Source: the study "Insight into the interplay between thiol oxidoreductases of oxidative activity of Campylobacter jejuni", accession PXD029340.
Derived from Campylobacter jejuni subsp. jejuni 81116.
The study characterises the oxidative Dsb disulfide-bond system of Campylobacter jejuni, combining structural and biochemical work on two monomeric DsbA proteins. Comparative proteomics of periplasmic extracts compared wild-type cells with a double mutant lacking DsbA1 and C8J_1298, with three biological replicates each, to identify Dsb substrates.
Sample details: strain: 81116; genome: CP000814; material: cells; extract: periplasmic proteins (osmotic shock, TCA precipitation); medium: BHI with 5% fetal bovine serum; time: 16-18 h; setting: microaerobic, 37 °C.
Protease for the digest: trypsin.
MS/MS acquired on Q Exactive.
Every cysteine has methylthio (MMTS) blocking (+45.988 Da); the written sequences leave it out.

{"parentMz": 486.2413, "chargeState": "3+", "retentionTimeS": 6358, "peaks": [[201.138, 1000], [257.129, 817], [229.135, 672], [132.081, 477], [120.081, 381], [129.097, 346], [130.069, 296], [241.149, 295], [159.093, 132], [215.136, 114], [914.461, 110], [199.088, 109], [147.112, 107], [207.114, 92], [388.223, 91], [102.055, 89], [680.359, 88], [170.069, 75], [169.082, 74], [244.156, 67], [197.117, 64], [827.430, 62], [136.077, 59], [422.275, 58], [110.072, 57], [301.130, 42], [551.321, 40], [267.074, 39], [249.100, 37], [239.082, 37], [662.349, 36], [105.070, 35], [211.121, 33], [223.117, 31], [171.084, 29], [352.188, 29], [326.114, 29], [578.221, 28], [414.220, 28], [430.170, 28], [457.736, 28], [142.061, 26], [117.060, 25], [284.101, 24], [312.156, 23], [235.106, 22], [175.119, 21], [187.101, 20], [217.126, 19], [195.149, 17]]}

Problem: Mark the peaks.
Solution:
* 147.112 = y1
* 422.275 = y3
* 551.321 = y4
* 680.359 = y5
* 827.430 = y6
* 414.220 = y6++
* 914.461 = y7
* 457.736 = y7++
* 301.130 = b2
* 430.170 = b3
* 662.349 = y5-H2O
* 284.101 = b2-NH3
* 102.055 = Imm-E
* 120.081 = Imm-F
* 159.093 = Imm-W

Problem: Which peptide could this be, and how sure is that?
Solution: NWEISFEEFKK
Confidence: confident

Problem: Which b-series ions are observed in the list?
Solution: b2 and b3.

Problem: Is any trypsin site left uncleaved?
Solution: Cleavage was missed after K10, for a total of 1.

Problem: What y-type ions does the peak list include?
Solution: y1, y3, y4, y5, y6 and y7.

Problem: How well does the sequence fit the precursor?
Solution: Calc. m/z 486.2418, error -0.9 ppm.